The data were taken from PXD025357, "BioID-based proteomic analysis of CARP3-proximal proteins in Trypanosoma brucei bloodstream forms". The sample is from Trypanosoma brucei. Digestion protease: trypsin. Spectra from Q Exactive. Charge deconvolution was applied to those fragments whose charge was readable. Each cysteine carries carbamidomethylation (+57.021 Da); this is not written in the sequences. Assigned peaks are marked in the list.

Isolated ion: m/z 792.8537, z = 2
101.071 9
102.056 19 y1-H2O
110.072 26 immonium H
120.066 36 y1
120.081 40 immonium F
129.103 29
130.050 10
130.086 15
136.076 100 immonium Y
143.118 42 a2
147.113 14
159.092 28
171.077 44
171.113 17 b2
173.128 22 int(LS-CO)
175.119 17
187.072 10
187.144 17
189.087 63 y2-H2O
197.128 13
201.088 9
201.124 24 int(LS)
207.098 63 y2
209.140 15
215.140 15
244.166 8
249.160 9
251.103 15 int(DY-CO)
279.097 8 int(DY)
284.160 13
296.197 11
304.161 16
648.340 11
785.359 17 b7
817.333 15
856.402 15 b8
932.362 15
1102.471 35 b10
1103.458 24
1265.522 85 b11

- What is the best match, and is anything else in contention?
  GIDTFNHAMDYLST
Chance of being right: 99%

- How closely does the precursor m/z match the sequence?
  Taking 792.8536 as the calculated m/z, the error equals +0.2 ppm.

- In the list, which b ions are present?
  b2, b7, b8, b10 and b11.

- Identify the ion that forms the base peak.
  The signal at m/z 136.076 is annotated immonium Y: the immonium ion of tyrosine.

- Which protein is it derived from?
  DUF2817 domain-containing protein (Tb06.26G9.1010, Q586Z8), residues 386 to 399.